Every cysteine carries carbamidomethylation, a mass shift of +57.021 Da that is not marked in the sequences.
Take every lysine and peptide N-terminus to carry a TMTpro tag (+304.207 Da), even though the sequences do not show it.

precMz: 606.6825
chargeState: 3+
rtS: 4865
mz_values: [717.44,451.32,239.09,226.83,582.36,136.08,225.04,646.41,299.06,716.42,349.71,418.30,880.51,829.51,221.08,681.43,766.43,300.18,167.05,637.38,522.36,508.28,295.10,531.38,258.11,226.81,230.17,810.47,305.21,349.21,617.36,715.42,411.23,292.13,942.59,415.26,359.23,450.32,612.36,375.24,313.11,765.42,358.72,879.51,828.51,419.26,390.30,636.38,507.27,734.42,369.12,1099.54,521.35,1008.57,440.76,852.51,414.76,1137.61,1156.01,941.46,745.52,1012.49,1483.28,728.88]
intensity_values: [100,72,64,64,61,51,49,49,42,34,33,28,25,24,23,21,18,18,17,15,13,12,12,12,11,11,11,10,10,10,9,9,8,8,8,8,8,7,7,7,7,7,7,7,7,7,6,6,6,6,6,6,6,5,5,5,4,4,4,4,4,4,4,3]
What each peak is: 451.32 (y_1), 582.36 (y_2), 681.43 (y_3), 810.47 (y_4), 418.30 (b_1), 531.38 (b_2), 646.41 (b_3), 717.44 (b_4), 880.51 (b_5), 1008.57 (b_6), 1137.61 (b_7), 390.30 (a_1), 852.51 (a_5), 136.08 (Y immonium), 305.21 (tag ion)
Proposed peptides:
  IIDAYQEVMK	0.99
Formula: C70[13C]14H138N14[15N]4O23S
Monoisotopic mass: 1817.0254 Da
Error: +0.1 ppm
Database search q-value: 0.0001
Residues whose order the peaks leave open: none

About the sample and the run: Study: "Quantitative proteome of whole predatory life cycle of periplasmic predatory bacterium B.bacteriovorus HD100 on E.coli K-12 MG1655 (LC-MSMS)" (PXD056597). Derived from Bdellovibrio bacteriovorus HD100. Conditions of this sample: strain: HD100 and K-12 MG1655; material: cell pellet; genotype: wild type; medium: Ca/HEPES buffer. The proteins were cleaved with trypsin. The data come from Orbitrap Fusion Lumos.